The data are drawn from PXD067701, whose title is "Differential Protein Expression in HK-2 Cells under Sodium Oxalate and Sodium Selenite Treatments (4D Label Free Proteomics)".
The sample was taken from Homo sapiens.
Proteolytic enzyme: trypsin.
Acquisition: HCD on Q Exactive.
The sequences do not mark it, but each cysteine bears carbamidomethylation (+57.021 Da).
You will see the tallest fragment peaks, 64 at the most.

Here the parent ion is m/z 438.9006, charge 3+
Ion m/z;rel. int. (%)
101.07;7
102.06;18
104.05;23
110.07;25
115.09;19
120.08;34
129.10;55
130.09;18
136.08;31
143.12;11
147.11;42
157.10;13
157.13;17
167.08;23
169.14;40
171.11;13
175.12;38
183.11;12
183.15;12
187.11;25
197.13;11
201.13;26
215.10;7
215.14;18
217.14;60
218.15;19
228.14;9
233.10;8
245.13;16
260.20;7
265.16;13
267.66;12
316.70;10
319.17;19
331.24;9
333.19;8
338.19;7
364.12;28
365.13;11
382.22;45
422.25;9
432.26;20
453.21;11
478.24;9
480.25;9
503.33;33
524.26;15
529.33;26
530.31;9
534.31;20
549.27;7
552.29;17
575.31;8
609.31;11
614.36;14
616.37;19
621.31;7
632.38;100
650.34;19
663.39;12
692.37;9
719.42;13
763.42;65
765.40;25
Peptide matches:
- SHIDVITAEMAK	98%
Formula: C56H95N15O19S
Monoisotopic mass: 1313.6649 Da
Organism: Homo sapiens
Observed mass: 1313.680 Da
Cleavage: one end was not made by the enzyme
Peak annotations: {"147.11": "y1", "218.15": "y2", "478.24": "y4", "549.27": "y5", "763.42": "y7", "338.19": "b3", "453.21": "b4", "552.29": "b5", "333.19": "b6++", "129.10": "y1-H2O", "130.09": "y1-NH3", "201.13": "y2-NH3", "480.25": "y9-H2O++", "102.06": "E immonium", "104.05": "M immonium", "110.07": "H immonium"}